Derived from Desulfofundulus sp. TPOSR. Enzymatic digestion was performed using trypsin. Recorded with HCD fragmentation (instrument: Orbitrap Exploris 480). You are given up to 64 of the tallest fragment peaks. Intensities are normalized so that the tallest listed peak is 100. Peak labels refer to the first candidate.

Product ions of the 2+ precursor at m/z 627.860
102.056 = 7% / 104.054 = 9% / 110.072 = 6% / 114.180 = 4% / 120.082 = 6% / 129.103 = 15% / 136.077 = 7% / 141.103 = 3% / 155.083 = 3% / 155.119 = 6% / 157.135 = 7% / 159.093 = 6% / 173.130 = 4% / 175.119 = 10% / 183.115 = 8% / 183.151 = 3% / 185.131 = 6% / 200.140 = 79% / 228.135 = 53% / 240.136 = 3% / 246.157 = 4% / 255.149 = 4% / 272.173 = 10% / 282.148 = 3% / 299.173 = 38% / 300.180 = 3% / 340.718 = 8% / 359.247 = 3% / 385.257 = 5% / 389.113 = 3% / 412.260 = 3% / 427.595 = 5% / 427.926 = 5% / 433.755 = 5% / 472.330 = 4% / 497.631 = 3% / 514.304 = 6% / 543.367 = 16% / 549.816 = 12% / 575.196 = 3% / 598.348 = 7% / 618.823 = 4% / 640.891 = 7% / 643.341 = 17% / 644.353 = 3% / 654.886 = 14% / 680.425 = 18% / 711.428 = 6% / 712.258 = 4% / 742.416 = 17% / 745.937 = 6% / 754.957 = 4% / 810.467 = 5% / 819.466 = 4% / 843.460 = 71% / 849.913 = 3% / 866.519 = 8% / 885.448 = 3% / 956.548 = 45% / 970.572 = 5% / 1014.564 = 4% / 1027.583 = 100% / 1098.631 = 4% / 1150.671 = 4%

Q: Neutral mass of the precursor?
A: A neutral mass of 1253.705 Da follows from (m/z − 1.00728) × 2.

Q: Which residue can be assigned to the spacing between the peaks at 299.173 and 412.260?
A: Taking the difference yields 113.087, in agreement with leucine or isoleucine (L/I), residue mass 113.084.

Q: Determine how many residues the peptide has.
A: 11 amino acid residues.

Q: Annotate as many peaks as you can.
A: y1 +R at 175.119, y2 +P at 272.173, y3 +L at 385.257, y4 +E at 514.304, y5 +E at 643.341, y6 +V at 742.416, y7 +T at 843.460, y8 +I at 956.548, y9 +A at 1027.583, b2 +NI at 228.135, b3 +A at 299.173, b4 +I at 412.260, y2-NH3 at 255.149, b3-NH3 at 282.148, a2 at 200.140, int(IA-CO) at 157.135, int(IA) at 185.131, E immonium at 102.056

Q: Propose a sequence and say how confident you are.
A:
* NIAITVEELPR, probability 0.99

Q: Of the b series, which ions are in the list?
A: b2, b3 and b4.